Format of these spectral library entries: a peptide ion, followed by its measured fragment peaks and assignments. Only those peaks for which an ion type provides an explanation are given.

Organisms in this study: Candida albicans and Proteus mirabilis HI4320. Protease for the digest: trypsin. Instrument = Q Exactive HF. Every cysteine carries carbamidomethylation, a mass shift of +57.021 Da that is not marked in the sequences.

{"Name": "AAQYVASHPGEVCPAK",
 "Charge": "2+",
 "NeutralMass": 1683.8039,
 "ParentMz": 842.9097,
 "peaks": [[1251.609, 13, "y12"], [1152.545, 32, "y11"], [1081.516, 17, "y10"], [994.477, 13, "y9"], [857.420, 100, "y8"], [760.361, 11, "y7"], [574.298, 11, "y5"], [543.223, 21, "internal-PGEVC"], [533.274, 12, "b5"], [475.233, 34, "y4"], [434.203, 38, "b4"], [406.209, 17, "a4"], [383.192, 10, "internal-PGEV"], [329.128, 10, "internal-CPA"], [315.203, 60, "y3"], [292.129, 11, "internal-QY"], [284.126, 12, "internal-PGE"], [271.140, 89, "b3"], [264.134, 13, "internal-QY-28"], [218.150, 15, "y2"], [200.103, 17, "internal-AQ"], [169.097, 11, "internal-PA"], [147.113, 25, "y1"], [143.082, 25, "b2"], [141.102, 10, "internal-PA-28"], [136.075, 13, "imm(Y)"], [130.086, 12, "y1-17"], [129.103, 22, "y1-18"]]}
Reliability: 0.99